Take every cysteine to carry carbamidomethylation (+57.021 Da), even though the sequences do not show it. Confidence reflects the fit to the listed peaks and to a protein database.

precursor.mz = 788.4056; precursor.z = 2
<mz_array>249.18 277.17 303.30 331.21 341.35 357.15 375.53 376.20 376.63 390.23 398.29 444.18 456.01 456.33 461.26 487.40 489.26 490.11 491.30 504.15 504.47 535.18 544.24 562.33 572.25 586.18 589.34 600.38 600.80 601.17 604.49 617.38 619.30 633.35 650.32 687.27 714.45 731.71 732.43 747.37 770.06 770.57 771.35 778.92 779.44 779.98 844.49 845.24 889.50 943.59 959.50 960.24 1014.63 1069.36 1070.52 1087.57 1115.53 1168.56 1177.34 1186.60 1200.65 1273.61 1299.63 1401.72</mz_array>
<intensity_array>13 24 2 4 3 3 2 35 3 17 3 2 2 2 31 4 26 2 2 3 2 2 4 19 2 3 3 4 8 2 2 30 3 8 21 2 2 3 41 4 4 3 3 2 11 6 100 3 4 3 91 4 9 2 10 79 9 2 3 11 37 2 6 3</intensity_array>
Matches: {"LYVIQDPNATASQR": "99%"}
PTMs: none
Molecular formula: C68H110N20O23
Theoretical neutral mass: 1574.8053 Da
Protein match: J domain-containing protein (AB1Y20_005805, A0AB34J317)
Species: Prymnesium parvum
Residues the ladder does not order: L1-Y2
Explained peaks:
a2	249.18
b2	277.17
y2	303.30
b3	376.20
y3	390.23
y4	461.26
b4	489.26
b4 M+1	490.11
y5	562.33
a5	589.34
b5-NH3	600.38
y11(2+)	600.80
b5	617.38
y6	633.35
y12(2+)	650.32
b6-H2O	714.45
b6	732.43
y7	747.37
precursor-H2O(2+)	779.44
y8	844.49
b8	943.59
y9	959.50
b9	1014.63
y10-NH3	1070.52
y10	1087.57
b10	1115.53
b11-H2O	1168.56
b11	1186.60
y11	1200.65
b12	1273.61
y12	1299.63
b13	1401.72

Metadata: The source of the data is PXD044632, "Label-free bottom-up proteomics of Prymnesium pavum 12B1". Sampled organism(s): Prymnesium parvum. Conditions of this sample: strain: 12B1; material: lyophilized cell pellet; extract: tryptic peptides (urea/SDS lysate). Proteins were proteolysed with trypsin. For these measurements the instrument was Orbitrap Fusion and fragmentation was done by CID. MS2 resolution: low (0.5 m/z tolerance).